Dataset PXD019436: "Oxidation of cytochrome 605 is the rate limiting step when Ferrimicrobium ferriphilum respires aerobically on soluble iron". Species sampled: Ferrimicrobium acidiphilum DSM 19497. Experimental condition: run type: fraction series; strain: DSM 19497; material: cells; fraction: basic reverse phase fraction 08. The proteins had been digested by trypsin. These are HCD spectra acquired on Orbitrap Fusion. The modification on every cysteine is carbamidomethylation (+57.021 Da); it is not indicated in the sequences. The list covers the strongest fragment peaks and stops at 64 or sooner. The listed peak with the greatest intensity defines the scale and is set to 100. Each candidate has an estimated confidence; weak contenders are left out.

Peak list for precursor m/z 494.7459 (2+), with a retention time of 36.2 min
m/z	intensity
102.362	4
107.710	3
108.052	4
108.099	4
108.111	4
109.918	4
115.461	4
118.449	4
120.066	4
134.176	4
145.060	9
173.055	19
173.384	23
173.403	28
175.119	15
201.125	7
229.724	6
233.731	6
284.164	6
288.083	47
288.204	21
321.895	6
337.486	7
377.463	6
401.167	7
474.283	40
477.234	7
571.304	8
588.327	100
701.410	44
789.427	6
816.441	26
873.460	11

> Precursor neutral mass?
It is 987.477 Da, since (m/z − 1.00728) × 2 gives that value.

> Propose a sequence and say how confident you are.
N(deam)GDLNWLR
Match confidence: 0.99

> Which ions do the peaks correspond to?
a2 145.060 | b2 173.055 | y1 175.119 | b3 288.083 | y2 288.204 | b4 401.167 | y3 474.283 | y4-NH3 571.304 | y4 588.327 | y5 701.410 | y6 816.441 | y7 873.460

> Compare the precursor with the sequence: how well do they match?
Theoretical m/z = 494.7460, thus error = -0.1 ppm.

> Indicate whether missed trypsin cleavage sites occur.
No missed cleavages.